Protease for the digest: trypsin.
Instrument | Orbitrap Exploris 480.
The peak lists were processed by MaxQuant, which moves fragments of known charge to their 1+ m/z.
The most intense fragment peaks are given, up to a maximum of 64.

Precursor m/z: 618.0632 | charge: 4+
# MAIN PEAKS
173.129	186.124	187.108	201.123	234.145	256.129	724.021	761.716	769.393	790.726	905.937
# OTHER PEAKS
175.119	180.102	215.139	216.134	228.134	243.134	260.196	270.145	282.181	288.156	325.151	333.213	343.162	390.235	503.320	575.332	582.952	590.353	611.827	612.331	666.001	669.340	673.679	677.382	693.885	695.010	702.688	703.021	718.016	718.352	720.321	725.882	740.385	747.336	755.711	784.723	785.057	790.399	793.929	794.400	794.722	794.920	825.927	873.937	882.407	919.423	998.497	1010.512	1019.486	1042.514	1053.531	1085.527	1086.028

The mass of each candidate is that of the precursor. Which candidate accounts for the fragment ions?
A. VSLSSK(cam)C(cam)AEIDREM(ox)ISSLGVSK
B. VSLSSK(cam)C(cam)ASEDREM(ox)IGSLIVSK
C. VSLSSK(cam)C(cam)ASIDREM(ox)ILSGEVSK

The answer is A. b and y ions with a match: 21 for A, 13 for B and 13 for C.

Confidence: highly likely
Peak labels:
790.726 y21+++
234.145 y2
173.129 internal-SL-CO
761.716 y20+++
724.021 y19+++
187.108 b2
905.937 y16++
201.123 internal-SL
695.010 y18+++
216.134 y2-H2O
725.882 y13++
390.235 y4
825.927 y15++
873.937 y16-CH4SO++
1086.028 y19++ isotope
790.399 y14++
282.181 b3-H2O
677.382 y7
1019.486 b9
1085.527 y19++
333.213 y3
669.340 y12++
666.001 y17+++
590.353 y6
270.145 internal-SLS-H2O
288.156 internal-SLS
215.139 internal-EI-CO
793.929 y15-CH4SO++
998.497 y17++
612.331 y11++ isotope
1053.531 y19-CH4SO++
611.827 y11++
503.320 y5
243.134 internal-EI
693.885 y13-CH4SO++